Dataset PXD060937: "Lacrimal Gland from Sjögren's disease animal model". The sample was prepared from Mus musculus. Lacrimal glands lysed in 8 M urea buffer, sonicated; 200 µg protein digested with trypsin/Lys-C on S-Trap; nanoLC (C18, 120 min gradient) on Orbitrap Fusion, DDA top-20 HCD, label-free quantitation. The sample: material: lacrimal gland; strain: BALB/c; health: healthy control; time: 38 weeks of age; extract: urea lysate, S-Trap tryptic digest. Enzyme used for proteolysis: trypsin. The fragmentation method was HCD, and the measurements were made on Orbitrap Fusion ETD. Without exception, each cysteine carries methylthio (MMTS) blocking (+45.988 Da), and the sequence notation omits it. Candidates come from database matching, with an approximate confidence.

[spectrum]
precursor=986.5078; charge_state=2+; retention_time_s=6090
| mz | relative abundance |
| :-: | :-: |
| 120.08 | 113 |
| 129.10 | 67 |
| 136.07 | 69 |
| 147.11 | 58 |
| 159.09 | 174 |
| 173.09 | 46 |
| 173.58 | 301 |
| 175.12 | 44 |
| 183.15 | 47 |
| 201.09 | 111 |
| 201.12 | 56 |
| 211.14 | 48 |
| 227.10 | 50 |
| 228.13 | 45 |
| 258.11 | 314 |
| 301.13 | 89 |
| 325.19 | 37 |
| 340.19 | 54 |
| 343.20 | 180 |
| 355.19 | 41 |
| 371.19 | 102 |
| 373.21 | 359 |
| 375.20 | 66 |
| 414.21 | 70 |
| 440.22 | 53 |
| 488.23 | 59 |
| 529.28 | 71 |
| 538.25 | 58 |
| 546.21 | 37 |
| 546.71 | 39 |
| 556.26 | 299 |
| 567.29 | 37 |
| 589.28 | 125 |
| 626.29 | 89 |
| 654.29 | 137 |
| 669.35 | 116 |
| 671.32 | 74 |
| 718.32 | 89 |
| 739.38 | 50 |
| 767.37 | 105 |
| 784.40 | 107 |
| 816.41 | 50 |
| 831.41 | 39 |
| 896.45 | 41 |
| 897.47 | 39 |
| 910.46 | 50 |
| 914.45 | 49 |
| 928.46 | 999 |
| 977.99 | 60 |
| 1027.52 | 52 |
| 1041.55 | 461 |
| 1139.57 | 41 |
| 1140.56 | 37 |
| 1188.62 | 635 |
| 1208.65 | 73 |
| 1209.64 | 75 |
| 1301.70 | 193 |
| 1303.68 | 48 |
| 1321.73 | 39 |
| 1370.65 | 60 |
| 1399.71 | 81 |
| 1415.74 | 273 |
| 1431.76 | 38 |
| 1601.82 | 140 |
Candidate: AEGLWNLFLPLETDPEK (high)
PTMs: none; Elemental formula: C92H138N20O28; Cleavages seen: 14 of 16; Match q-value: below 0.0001
Marked peaks:
- 120.08: imm(F)
- 129.10: y1-H2O
- 147.11: y1
- 159.09: imm(W)
- 173.09: a2
- 183.15: internal LP-CO
- 201.09: b2
- 211.14: internal LP
- 227.10: internal PE
- 228.13: internal NL
- 258.11: b3
- 301.13: internal WN
- 340.19: internal PLE
- 343.20: a4
- 355.19: y3-H2O
- 371.19: b4
- 373.21: y3
- 375.20: internal NLF
- 414.21: internal LWN
- 488.23: y4
- 556.26: internal PLETD
- 589.28: y5
- 654.29: b6-NH3
- 671.32: b6
- 718.32: y6
- 767.37: b7-NH3
- 784.40: b7
- 831.41: y7
- 910.46: y8-H2O
- 914.45: b8-NH3
- 928.46: y8
- 977.99: precursor-NH3^2
- 1027.52: b9-NH3
- 1041.55: y9
- 1188.62: y10
- 1301.70: y11
- 1415.74: y12
- 1601.82: y13